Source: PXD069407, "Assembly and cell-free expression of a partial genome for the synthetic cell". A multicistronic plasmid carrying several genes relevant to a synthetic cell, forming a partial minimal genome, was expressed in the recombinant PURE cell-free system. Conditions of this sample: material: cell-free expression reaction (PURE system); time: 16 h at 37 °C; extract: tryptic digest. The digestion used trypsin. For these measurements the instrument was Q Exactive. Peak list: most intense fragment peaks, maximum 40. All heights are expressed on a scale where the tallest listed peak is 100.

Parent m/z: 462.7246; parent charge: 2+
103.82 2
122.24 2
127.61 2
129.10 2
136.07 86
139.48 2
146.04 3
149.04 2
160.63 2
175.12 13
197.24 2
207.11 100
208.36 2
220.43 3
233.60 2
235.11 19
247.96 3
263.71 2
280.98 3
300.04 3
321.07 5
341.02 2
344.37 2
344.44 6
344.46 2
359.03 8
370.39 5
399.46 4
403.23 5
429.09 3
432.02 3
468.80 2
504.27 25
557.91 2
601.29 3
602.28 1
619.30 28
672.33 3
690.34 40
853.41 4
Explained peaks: 175.12 = y1+ | 403.23 = y3+ | 504.27 = y4+ | 619.30 = y5+ | 690.34 = y6+ | 853.41 = y7+ | 235.11 = b2+ | 601.29 = y5-H2O+ | 602.28 = y5-NH3+ | 672.33 = y6-H2O+ | 207.11 = a2+ | 136.07 = Imm-Y
Ranked matches:
1. AYADTVER, 99%
Elemental formula: C39H61N11O15; Mass error: -0.2 ppm; Explained intensity: 81%; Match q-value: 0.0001; Measured neutral mass: 923.435 Da; Stretches of unproven order: V6-E7